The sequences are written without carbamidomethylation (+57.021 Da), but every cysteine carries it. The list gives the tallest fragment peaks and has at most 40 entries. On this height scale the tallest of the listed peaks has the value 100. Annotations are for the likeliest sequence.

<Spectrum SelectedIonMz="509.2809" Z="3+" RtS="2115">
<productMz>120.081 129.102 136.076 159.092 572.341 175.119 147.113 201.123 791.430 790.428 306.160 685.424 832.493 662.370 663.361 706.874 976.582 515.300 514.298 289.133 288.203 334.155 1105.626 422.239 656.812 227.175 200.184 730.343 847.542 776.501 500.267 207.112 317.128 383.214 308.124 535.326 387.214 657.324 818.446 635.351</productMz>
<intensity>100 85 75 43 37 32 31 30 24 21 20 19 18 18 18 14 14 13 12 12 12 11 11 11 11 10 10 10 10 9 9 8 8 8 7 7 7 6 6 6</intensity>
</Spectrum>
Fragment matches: 147.113 is y1 +K, 422.239 is y3 +FQ, 535.326 is y4 +I, 776.501 is y6 +LK, 847.542 is y7 +A, 976.582 is y8 +E, 1105.626 is y9 +E, 663.361 is y11^2 +GY, 706.874 is y12^2 +S, 201.123 is b2 +LS, 129.102 is y1-H2O, 308.124 is internal SGY, 120.081 is Imm-F, 136.076 is Imm-Y
Top candidate: LSGYEEALKIFQK (almost certain)
Molecular formula: C71H112N16O21
Backbone bonds with an ion: 9 of 12
Protein match: Cytoskeleton-associated protein 5 (CKAP5, Q14008)
Position in protein: 25-37

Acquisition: The sample was taken from Homo sapiens. The study asks how cells balance plasma membrane budding and late endosome fusion in extracellular vesicle release, following up a CRISPRa screen that identified MARCKSL1 as a regulator of CD63 surface display. These runs are gel bands from TurboID proximity biotinylation pull-downs used to find MARCKSL1 interaction partners in human cells. Proteins were subjected to digestion with trypsin. Fragmentation = HCD.